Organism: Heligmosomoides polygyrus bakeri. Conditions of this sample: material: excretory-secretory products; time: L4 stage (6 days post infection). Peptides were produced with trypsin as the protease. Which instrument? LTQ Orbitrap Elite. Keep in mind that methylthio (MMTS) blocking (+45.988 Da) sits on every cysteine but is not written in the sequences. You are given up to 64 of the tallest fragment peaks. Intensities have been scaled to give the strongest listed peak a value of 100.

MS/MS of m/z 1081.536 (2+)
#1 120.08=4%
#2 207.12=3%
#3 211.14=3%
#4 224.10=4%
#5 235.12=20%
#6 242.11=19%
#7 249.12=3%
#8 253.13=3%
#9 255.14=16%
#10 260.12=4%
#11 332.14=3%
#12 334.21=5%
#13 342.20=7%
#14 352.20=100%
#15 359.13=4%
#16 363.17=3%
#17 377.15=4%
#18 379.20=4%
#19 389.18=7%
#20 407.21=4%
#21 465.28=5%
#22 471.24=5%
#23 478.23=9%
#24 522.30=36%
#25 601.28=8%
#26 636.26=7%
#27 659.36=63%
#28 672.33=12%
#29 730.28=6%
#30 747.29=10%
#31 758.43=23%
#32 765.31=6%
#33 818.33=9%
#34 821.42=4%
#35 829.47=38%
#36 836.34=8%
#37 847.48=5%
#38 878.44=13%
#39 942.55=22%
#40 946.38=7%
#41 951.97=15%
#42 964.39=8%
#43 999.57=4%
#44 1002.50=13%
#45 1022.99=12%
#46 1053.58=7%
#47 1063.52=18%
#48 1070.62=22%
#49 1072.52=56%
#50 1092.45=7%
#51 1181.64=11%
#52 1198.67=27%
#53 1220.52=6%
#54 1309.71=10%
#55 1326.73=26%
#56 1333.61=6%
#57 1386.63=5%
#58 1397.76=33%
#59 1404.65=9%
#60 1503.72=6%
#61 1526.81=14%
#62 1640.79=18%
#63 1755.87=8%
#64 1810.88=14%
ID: GTTFNDEAQQQLAVHGLPHV (0.99)
Calculated mass: 2161.0552 Da | Matched intensity: 88% | Cleavages seen: 18 of 19 | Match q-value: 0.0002 | From protein: GLOBIN domain-containing protein (HPBE_LOCUS7986, A0A183FL83) | Position in protein: 129-148 | Precursor neutral mass: 2161.057 Da
Annotation: 255.14 y2, 352.20 y3, 465.28 y4, 522.30 y5, 659.36 y6, 758.43 y7, 829.47 y8, 942.55 y9, 1070.62 y10, 1198.67 y11, 1326.73 y12, 1397.76 y13, 1526.81 y14, 821.42 y15 2+, 1755.87 y16, 878.44 y16 2+, 951.97 y17 2+, 1002.50 y18 2+, 260.12 b3, 636.26 b6, 765.31 b7, 836.34 b8, 964.39 b9, 1092.45 b10, 1220.52 b11, 1333.61 b12, 1404.65 b13, 1503.72 b14, 1640.79 b15, 1810.88 b17, 1022.99 b19 2+, 1053.58 y10-NH3, 1181.64 y11-NH3, 1309.71 y12-NH3, 242.11 b3-H2O, 389.18 b4-H2O, 747.29 b7-H2O, 818.33 b8-H2O, 946.38 b9-H2O, 1386.63 b13-H2O, 1072.52 parent-H2O 2+, 207.12 PH-CO internal, 211.14 LP internal, 235.12 PH internal, 249.12 TF internal, 363.17 TFN internal, 377.15 FND internal, 120.08 immonium F